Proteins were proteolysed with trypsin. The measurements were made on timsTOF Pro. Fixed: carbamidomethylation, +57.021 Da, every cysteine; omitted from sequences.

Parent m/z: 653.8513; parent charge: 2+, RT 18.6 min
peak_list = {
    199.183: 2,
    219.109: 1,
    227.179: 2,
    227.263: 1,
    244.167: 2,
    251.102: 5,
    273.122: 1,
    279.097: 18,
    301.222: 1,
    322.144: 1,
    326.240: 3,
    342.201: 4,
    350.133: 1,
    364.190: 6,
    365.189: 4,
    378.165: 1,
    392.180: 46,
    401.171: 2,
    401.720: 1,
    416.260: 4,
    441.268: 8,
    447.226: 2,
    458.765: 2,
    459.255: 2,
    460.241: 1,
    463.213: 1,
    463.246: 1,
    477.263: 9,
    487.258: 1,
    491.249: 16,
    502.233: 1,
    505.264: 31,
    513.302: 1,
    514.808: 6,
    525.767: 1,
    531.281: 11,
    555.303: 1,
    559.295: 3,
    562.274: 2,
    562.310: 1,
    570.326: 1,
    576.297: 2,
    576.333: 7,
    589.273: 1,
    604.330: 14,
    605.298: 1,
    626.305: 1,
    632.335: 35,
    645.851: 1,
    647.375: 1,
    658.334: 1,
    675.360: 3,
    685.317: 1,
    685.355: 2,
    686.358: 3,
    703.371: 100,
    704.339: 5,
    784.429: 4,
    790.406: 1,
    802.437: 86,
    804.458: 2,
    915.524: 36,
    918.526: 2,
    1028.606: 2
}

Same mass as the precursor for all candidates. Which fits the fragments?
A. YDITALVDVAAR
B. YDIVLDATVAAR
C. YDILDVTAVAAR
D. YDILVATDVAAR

Chosen: D (YDILVATDVAAR).

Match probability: 99%
Marked peaks: [(251.102, "a2"), (279.097, "b2"), (326.240, "internal ILV"), (342.201, "internal DIL"), (392.180, "b3"), (401.720, "y8^2+"), (416.260, "y4"), (441.268, "internal DILV"), (487.258, "b4-H2O"), (505.264, "b4"), (514.808, "y10^2+"), (531.281, "y5"), (576.333, "a5"), (604.330, "b5"), (632.335, "y6"), (685.355, "y7-H2O"), (703.371, "y7"), (784.429, "y8-H2O"), (802.437, "y8"), (915.524, "y9"), (1028.606, "y10")]